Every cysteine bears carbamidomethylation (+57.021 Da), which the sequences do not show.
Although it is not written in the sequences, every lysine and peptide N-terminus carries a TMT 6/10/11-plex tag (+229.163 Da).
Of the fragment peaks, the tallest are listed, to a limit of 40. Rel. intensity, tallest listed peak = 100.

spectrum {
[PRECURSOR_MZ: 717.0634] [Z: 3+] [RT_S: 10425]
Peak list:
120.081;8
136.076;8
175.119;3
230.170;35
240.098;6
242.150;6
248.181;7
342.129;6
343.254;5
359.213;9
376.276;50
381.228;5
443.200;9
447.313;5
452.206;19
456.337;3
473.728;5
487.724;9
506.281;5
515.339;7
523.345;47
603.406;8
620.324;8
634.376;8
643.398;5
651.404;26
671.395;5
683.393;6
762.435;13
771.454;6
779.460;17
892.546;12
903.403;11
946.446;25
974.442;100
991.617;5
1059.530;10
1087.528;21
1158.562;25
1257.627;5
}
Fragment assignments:
376.276 y1
523.345 y2
651.404 y3
779.460 y4
892.546 y5
991.617 y6
359.213 b1
506.281 b2
620.324 b3
903.403 b6
974.442 b7
1087.528 b8
1158.562 b9
1257.627 b10
634.376 y3-NH3
762.435 y4-NH3
946.446 a7
1059.530 a8
242.150 int LQ
120.081 immonium F
230.170 tag ion
Top candidate: EFNED[Dehydrated]GALAVLQQFK
P(correct): 0.60
Also possible: EFNE[Dehydrated]DGALAVLQQFK (confidence 0.25)
Protein: Heterogeneous nuclear ribonucleoprotein Q (SYNCRIP, O60506); Species: Homo sapiens; Measured neutral mass: 2148.168 Da

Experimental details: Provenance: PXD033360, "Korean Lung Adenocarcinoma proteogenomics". The sample was prepared from Homo sapiens. Sample conditions: material: lung tissue; clinical group: never-smoker lung adenocarcinoma without EGFR or ALK alteration; extract: tryptic peptides, high-pH reversed-phase fraction, global proteome; fraction: 22. Peptides were generated by digestion with trypsin. The fragmentation method was HCD, and the measurements were made on Q Exactive.